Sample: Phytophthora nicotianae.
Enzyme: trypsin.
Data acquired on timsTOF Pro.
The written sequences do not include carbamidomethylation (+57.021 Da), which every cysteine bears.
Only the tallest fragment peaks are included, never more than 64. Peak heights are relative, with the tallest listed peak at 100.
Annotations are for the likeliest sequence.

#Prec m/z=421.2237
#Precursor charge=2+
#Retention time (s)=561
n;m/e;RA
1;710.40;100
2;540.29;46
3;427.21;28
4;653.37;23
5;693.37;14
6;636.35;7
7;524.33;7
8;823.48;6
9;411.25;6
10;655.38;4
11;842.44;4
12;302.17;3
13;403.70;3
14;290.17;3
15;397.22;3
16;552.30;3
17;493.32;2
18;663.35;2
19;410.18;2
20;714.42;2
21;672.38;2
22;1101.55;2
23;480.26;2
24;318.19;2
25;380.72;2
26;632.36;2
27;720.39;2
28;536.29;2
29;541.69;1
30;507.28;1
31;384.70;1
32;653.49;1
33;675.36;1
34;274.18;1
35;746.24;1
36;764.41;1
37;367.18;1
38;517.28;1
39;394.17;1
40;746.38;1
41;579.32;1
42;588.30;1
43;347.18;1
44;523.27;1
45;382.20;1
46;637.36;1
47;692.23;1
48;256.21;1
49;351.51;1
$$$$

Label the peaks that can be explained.
427.21,y3
540.29,y4
653.37,y5
710.40,y6
552.30,b5
410.18,y3-NH3
523.27,y4-NH3
636.35,y5-NH3
318.19,y5-H2O++
693.37,y6-NH3

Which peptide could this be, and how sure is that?
1. MGLLHDR [99%]

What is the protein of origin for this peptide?
Uncharacterized protein (AM587_10015616, A0A0W8C8M1), residues 104 to 110; the same sequence is also encoded elsewhere (other genes: 2).

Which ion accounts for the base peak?
The peak at m/z 710.40 is the ion y6, which here means the last 6 residues (GLLHDR), charge 1+.

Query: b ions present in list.
b5.